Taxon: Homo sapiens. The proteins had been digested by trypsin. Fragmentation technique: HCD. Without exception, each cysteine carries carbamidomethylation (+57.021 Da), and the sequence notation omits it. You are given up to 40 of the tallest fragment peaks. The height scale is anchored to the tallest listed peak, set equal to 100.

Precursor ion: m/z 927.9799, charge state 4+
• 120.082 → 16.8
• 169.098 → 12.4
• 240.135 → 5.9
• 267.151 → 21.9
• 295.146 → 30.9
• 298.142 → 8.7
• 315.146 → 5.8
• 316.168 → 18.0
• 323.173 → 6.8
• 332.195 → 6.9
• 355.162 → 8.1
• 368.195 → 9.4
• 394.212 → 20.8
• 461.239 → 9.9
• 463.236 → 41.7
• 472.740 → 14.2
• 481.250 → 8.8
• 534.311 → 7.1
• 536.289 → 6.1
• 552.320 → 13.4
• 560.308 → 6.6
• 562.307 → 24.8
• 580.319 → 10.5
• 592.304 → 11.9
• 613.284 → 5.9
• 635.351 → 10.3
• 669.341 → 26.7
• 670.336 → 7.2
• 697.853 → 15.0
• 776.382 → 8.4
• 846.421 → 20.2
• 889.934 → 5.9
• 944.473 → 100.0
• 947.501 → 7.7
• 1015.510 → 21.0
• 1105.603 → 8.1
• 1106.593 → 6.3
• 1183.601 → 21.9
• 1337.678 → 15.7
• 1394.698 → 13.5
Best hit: FFVSVPGNVLATLNGSVLDSPAEGPGPAAPASEVEGQK, probability 0.90
Theoretical neutral mass: 3707.8683 Da
Error: +6.0 ppm
Intensity explained: 89%
Source protein: C-Jun-amino-terminal kinase-interacting protein 3 (MAPK8IP3, Q9UPT6)
Residues: 1241-1278
Organism: Homo sapiens
Order taken from the database: P6-V9, L10-D19, P21-E23, P25-G26, P27-A28, P30-A31, S32-E33, G36-K38
Peak annotations: 120.082 is imm. F, 169.098 is int. PA, 240.135 is int. PAA, 267.151 is a(2), 295.146 is b(2), 298.142 is int. PAE, 323.173 is int. PGPA, 332.195 is y(3), 355.162 is int. PAEG, 368.195 is int. VPGN, 394.212 is b(3), 461.239 is y(4), 463.236 is b(4)-H2O, 472.740 is y(9)++, 481.250 is b(4), 552.320 is a(5), 560.308 is y(5), 562.307 is b(5)-H2O, 580.319 is b(5), 592.304 is y(12)++, 613.284 is int. PASEVE, 669.341 is y(14)++, 697.853 is y(15)++, 776.382 is y(7), 846.421 is y(18)++, 889.934 is y(19)++, 944.473 is y(9), 947.501 is b(9), 1015.510 is y(10), 1183.601 is y(12), 1337.678 is y(14), 1394.698 is y(15)